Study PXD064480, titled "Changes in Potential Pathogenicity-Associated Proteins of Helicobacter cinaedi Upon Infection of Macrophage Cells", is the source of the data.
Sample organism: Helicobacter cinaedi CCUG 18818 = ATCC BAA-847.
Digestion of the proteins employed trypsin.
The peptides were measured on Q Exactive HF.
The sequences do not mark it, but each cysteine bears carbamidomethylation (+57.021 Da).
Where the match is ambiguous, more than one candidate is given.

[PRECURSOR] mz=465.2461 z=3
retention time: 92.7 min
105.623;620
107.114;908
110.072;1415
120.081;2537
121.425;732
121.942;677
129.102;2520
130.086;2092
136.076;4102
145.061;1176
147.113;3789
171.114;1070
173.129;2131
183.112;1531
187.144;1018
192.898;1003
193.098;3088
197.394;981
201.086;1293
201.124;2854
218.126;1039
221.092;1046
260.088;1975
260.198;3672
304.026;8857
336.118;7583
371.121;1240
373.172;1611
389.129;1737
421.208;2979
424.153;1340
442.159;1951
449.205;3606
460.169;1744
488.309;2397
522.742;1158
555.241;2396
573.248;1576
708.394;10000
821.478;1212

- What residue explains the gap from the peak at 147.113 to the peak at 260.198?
  The residue mass of leucine or isoleucine (L/I) is 113.084, which matches the gap of 113.085.

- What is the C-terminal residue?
  Residue: lysine (K).

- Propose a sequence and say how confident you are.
  LSGDEAIGYDIIK
Assignment confidence: 0.99

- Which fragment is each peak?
  y1-18 129.102, y1-17 130.086, immonium Y 136.076, internal SG 145.061, y1 147.113, internal IG 171.114, a2 173.129, b2-18 183.112, y3(2+) 187.144, internal GY-28 193.098, internal EA 201.086, b2 201.124, internal GY 221.092, internal SGD 260.088, y2 260.198, internal GYD 336.118, b4 373.172, internal SGDE 389.129, internal IGYD 449.205, y4 488.309, b6-18 555.241, b6 573.248, y6 708.394, y7 821.478

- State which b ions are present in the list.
  b2, b4 and b6.

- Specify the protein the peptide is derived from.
  Chaperonin GroEL (groEL, A0AAI8QI73), residues 429 to 441.

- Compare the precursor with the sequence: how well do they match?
  The mass error is +2.0 ppm, as the calculated m/z is 465.2452.

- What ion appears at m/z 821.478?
  The peak at m/z 821.478 is y7: the last 7 residues (IGYDIIK), charge 1+.